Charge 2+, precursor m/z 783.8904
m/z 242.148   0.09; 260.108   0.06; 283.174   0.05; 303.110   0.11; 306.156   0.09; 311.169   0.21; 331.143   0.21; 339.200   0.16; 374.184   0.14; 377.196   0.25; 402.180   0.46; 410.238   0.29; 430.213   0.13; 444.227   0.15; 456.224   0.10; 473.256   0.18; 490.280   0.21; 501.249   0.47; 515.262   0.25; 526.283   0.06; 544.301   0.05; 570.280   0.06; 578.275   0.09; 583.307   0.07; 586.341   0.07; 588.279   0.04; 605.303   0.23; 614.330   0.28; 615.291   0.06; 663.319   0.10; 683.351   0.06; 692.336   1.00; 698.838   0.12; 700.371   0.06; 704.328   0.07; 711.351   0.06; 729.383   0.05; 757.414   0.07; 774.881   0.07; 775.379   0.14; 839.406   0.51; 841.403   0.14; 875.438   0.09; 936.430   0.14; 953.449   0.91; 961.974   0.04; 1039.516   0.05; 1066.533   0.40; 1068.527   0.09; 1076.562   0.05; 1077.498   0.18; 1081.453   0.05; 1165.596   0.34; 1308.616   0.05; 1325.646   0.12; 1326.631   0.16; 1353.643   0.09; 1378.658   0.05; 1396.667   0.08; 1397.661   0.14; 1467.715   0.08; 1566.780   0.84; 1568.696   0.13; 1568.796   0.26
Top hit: VAAC(cam)VLNFSDLAMR
How sure: 0.99
PTMs: carbamidomethylation on C4; Chemical formula: C67H111N19O20S2; Explained intensity: 73%; Backbone bonds with an ion: 12 of 13; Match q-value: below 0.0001; Protein's organism: Caulobacter vibrioides; Neutral mass: 1565.766 Da
What each peak is: b3 (242.148) | internal C(cam)V (260.108) | internal AAC(cam) (303.110) | y2 (306.156) | internal AC(cam)V (331.143) | a4 (374.184) | y3 (377.196) | b4 (402.180) | internal AC(cam)VL (444.227) | y4-NH3 (473.256) | y4 (490.280) | b5 (501.249) | y10²⁺ (583.307) | a6 (586.341) | y5-NH3 (588.279) | y5 (605.303) | b6 (614.330) | y11²⁺ (663.319) | y6 (692.336) | y12²⁺ (698.838) | b7-NH3 (711.351) | precursor-H2O²⁺ (774.881) | precursor-NH3²⁺ (775.379) | y7 (839.406) | b8 (875.438) | y8-NH3 (936.430) | y8 (953.449) | y9 (1066.533) | b10 (1077.498) | y10 (1165.596) | y11-NH3 (1308.616) | y11 (1325.646) | y12-H2O (1378.658) | y12 (1396.667) | y13 (1467.715) | precursor (1566.780)

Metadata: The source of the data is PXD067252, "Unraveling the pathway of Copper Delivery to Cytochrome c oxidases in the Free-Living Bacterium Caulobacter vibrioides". The sample is from Caulobacter vibrioides NA1000. Proteins were proteolysed with trypsin. Data were collected on timsTOF Pro.